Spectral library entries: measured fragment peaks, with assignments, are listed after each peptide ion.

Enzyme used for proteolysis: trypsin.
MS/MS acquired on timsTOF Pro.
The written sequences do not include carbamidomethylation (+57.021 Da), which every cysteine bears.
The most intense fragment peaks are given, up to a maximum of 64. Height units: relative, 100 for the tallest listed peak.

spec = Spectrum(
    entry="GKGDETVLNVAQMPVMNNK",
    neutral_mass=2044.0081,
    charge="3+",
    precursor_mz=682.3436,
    MZ=np.array([261.150,321.117,352.186,375.202,385.133,433.222,444.214,447.304,448.730,458.184,472.230,473.227,487.271,489.212,493.370,506.234,507.269,511.771,527.255,528.786,544.009,544.314,546.753,556.250,559.773,566.085,570.247,572.284,573.254,575.038,583.087,588.262,598.300,604.528,605.310,626.910,648.302,659.339,663.330,667.608,668.319,670.289,684.286,685.333,687.324,702.311,702.357,741.371,800.412,833.397,861.804,879.419,896.439,899.442,907.433,914.451,943.437,961.462,962.451,1013.522,1032.498,1084.544,1085.582,1214.624]),
    RelativeIntensity=np.array([5,3,7,4,3,3,3,3,3,3,4,8,3,8,4,13,4,3,3,6,3,3,3,7,3,3,7,4,9,4,4,10,4,4,10,5,3,9,5,5,5,3,3,9,23,4,100,3,18,19,4,6,7,4,3,46,17,3,3,12,7,6,4,4]),
    label=["","","","y3+","","","","","b9-H2O++","","","","","y4-NH3+","","y4+","b10++","","","","","","","internal PVMNN","","","b6-H2O+","","","","","b6+","b12-NH3++","","y5+","","","","b13-H2O++","","","","","y6-NH3+","b7+","","y6+","","b8+","y7+","","","b9-H2O+","","","b9+","","y8+","","b10+","y9+","b11+","",""]
)
Match confidence: 0.99